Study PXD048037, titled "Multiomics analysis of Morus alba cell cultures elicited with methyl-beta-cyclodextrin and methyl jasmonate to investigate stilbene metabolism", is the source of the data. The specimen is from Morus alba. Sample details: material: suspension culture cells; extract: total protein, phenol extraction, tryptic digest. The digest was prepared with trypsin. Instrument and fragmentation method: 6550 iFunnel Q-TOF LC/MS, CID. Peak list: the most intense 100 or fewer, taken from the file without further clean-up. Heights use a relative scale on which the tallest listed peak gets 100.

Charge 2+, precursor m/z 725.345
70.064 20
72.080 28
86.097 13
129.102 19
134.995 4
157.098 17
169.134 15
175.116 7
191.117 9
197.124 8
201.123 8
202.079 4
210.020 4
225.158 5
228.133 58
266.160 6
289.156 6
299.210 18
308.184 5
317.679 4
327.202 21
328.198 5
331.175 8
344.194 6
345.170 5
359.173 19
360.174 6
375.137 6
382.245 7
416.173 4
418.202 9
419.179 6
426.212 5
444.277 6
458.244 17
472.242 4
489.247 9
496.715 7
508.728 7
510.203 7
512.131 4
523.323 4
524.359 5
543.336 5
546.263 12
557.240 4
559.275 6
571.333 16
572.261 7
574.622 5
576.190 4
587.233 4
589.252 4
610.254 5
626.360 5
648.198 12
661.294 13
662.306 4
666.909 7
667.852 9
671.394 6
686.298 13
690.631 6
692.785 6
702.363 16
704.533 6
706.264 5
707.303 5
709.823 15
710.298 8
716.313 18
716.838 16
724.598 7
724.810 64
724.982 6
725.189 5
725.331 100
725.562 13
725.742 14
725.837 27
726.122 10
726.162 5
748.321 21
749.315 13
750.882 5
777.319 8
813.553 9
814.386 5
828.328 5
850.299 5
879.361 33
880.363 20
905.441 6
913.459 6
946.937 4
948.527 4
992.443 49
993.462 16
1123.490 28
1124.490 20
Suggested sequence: VGAVMLMSDGAENR (confident, 99%)
Modifications: none | Molecular formula: C58H100N18O21S2 | Matched intensity: 41% | Backbone bonds with an ion: 12 of 13 | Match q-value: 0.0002 | From protein: VWFA domain-containing protein (L484_023908, W9R5A0) | Precursor neutral mass: 1448.675 Da | Order not shown by the fragments: V1-G2
Fragment assignments: 72.080 (Imm-V); 86.097 (Imm-L/I); 129.102 (a2); 157.098 (b2); 175.116 (y1); 228.133 (b3); 289.156 (y2); 299.210 (a4); 327.202 (b4); 359.173 (internal-GAVM); 360.174 (internal-GAVM 13C); 418.202 (y3); 458.244 (b5); 489.247 (y4); 546.263 (y5); 571.333 (b6); 661.294 (y6); 702.363 (b7); 716.838 (prec-NH3²⁺); 748.321 (y7); 879.361 (y8); 880.363 (y8 13C); 992.443 (y9); 1123.490 (y10); 1124.490 (y10 13C)